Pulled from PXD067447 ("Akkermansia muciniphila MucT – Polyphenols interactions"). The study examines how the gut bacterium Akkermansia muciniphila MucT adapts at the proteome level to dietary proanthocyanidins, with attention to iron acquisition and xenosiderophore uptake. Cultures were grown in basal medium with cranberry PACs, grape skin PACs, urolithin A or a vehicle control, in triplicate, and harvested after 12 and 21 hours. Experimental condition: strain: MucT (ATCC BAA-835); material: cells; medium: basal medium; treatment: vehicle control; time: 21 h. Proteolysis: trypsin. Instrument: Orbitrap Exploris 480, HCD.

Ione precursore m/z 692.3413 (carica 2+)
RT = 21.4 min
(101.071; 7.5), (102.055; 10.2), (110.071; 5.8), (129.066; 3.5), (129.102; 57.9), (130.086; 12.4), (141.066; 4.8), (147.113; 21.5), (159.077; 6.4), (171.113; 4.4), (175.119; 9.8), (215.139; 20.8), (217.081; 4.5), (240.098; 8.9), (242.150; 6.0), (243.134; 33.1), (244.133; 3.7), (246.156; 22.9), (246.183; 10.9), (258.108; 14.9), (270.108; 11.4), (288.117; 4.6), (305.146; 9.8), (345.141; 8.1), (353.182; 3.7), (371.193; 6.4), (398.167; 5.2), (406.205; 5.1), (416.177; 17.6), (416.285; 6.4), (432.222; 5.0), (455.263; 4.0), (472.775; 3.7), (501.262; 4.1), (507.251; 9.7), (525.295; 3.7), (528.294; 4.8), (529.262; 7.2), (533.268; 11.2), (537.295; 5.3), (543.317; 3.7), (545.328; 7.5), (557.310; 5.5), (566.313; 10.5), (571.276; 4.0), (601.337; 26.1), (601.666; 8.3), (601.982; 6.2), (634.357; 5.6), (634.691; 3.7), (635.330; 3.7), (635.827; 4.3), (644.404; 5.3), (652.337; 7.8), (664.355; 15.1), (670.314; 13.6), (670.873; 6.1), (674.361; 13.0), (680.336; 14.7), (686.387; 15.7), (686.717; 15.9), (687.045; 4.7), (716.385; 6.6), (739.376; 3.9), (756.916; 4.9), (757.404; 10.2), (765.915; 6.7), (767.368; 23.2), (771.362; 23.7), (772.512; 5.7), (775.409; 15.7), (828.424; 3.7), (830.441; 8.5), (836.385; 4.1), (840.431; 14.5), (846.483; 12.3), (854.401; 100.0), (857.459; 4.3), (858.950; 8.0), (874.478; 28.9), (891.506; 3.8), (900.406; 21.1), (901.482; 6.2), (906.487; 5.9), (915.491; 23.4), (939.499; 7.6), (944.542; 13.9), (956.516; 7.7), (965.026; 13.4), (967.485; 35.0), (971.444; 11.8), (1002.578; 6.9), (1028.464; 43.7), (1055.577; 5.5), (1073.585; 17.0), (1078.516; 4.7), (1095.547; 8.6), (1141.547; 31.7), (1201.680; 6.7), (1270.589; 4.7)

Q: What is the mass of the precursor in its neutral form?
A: Using (m/z − 1.00728) × 2, the mass is 1382.668 Da.

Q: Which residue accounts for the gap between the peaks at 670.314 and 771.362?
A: A residue mass of 101.048, that of threonine (T), matches the observed gap of 101.048.

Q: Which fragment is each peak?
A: 175.119 y1, 406.205 y4, 507.251 y5, 670.314 y6, 771.362 y7, 900.406 y8, 971.444 y9, 1028.464 y10, 1141.547 y11, 571.276 y11^2, 1270.589 y12, 243.134 b2, 215.139 a2, 102.055 imm. E

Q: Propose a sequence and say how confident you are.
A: IELGAETYTGSSR
Probability correct: 0.99
Looks chimeric with: ASEQISSFTADAR (2+, m/z 691.83): 159.077 b2, 246.156 y2, 288.117 b3, 416.177 b4, 432.222 y4, 529.262 b5, 533.268 y5, 680.336 y6, 767.368 y7, 854.401 y8, 967.485 y9, 1095.547 y10